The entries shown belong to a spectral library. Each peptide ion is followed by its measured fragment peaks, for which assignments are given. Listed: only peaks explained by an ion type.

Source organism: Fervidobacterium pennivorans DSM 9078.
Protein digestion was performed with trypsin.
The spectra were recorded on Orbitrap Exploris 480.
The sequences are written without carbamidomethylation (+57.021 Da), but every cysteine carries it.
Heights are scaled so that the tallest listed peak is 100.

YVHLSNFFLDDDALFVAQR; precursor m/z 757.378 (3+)
- (120.081, 100.0) <immonium F>
- (136.076, 13.1) <immonium Y>
- (173.128, 5.3) <int. LS-CO>
- (175.119, 20.2) <y1>
- (201.123, 10.1) <int. LS>
- (229.116, 8.0) <int. LD>
- (231.061, 6.5) <int. DD>
- (233.165, 6.7) <int. FL-CO>
- (261.160, 5.8) <int. FL>
- (262.119, 5.2) <int. NF>
- (303.177, 6.3) <y2>
- (346.087, 7.1) <int. DDD>
- (357.185, 4.8) <y3-NH3>
- (374.214, 23.4) <y3>
- (400.197, 11.9) <b3>
- (459.172, 4.9) <int. LDDD>
- (473.283, 30.3) <y4>
- (620.351, 62.1) <y5>
- (714.359, 7.5) <b6>
- (733.434, 28.3) <y6>
- (804.473, 16.1) <y7>
- (833.436, 6.4) <a7>
- (861.425, 32.3) <b7>
- (919.500, 11.7) <y8>
- (980.501, 5.9) <a8>
- (1008.493, 23.2) <b8>
- (1034.528, 11.8) <y9>
- (1121.568, 5.1) <b9>
- (1149.551, 22.4) <y10>
- (1262.629, 9.7) <y11>
- (1537.690, 5.4) <b13>
Chance of being right: 99%

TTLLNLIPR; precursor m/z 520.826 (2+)
- (175.108, 27.9) <a2>
- (185.092, 44.5) <b2-H2O>
- (187.144, 10.5) <int. TL-CO>
- (197.129, 5.2) <int. TL-H2O>
- (199.180, 19.9) <int. LL-CO>
- (203.102, 35.1) <b2>
- (215.139, 10.4) <int. TL>
- (227.176, 7.6) <int. LL>
- (228.134, 11.6) <int. LN>
- (255.145, 18.9) <y2-NH3>
- (272.172, 44.4) <y2>
- (298.176, 44.8) <b3-H2O>
- (316.188, 8.3) <b3>
- (341.219, 15.4) <int. LLN>
- (385.256, 24.1) <y3>
- (454.303, 5.6) <int. LLNL>
- (498.339, 29.7) <y4>
- (595.356, 8.3) <y5-NH3>
- (612.382, 100.0) <y5>
- (708.446, 4.7) <y6-NH3>
- (725.466, 91.2) <y6>
- (838.550, 67.3) <y7>
- (939.603, 5.1) <y8>
Chance of being right: 99%

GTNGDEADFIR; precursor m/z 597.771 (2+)
- (120.081, 11.4) <immonium F>
- (131.081, 83.6) <a2>
- (141.066, 30.5) <b2-H2O>
- (145.061, 24.9) <int. GD-CO>
- (159.076, 49.7) <b2>
- (173.056, 33.3) <int. GD>
- (175.119, 54.9) <y1>
- (217.082, 13.5) <int. DE-CO>
- (245.076, 14.5) <int. DE>
- (256.093, 12.2) <b3-NH3>
- (261.162, 7.6) <int. FI>
- (271.176, 7.6) <y2-NH3>
- (288.203, 16.5) <y2>
- (435.271, 60.5) <y3>
- (510.230, 18.0) <y9-NH3++>
- (550.298, 57.1) <y4>
- (589.259, 12.9) <prec-NH3++>
- (603.320, 12.1) <y5-H2O>
- (621.335, 100.0) <y5>
- (732.369, 15.5) <y6-H2O>
- (750.379, 77.1) <y6>
- (865.406, 57.4) <y7>
- (922.425, 65.6) <y8>
- (1019.441, 13.1) <y9-NH3>
- (1020.430, 17.4) <b10>
Chance of being right: 99%